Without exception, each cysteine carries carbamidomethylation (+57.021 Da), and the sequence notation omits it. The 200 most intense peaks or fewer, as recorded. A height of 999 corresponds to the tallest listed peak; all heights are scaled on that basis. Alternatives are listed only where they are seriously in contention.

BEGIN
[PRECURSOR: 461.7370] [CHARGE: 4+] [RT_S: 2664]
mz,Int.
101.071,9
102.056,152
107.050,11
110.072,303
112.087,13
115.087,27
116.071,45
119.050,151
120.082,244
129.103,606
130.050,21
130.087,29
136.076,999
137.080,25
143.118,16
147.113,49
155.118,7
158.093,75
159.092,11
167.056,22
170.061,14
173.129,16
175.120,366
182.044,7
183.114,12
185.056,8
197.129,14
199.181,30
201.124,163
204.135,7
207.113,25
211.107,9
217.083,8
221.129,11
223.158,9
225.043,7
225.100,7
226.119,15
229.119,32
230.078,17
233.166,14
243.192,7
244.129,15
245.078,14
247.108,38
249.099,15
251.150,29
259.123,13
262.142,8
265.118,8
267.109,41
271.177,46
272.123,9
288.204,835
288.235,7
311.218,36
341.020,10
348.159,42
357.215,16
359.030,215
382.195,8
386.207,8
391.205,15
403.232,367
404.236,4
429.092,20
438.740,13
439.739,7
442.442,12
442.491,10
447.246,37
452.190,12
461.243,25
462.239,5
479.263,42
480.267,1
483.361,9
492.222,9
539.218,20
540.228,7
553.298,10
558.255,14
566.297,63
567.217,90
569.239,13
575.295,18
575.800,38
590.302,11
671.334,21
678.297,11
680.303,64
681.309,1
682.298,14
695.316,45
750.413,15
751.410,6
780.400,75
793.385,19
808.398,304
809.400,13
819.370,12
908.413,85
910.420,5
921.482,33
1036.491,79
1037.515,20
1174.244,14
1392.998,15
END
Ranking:
- IKDNAEHLIDEYDIR (prob. 98%)
PTMs: none
Precursor mass error: +4.2 ppm
Share of listed intensity explained: 61%
Bonds covered: 9 of 14
Peaks accounted for: 102.056 is Imm-E, 110.072 is Imm-H, 112.087 is Imm-R-NH3, 136.076 is Imm-Y, 137.080 is Imm-Y iso1, 158.093 is y1-NH3, 175.120 is y1, 201.124 is ID-CO internal, 217.083 is DE-CO internal, 223.158 is HL-CO internal, 229.119 is ID internal, 230.078 is DN internal, 244.129 is KD internal, 245.078 is DE internal, 249.099 is EH-H2O internal, 251.150 is HL internal, 267.109 is EH internal, 271.177 is y2-NH3, 288.204 is y2, 357.215 is b3, 386.207 is y3-NH3, 403.232 is y3, 404.236 is y3 iso1, 452.190 is NAEH internal, 479.263 is HLID internal, 480.267 is HLID internal iso1, 566.297 is y4, 575.295 is b10^2, 671.334 is b6, 780.400 is a7, 808.398 is b7, 809.400 is b7 iso1, 921.482 is b8

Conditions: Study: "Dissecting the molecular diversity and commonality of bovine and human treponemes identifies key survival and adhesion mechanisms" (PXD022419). Sample conditions: material: cell pellet. The sample was digested using trypsin. The experiment used Q Exactive as its mass spectrometer.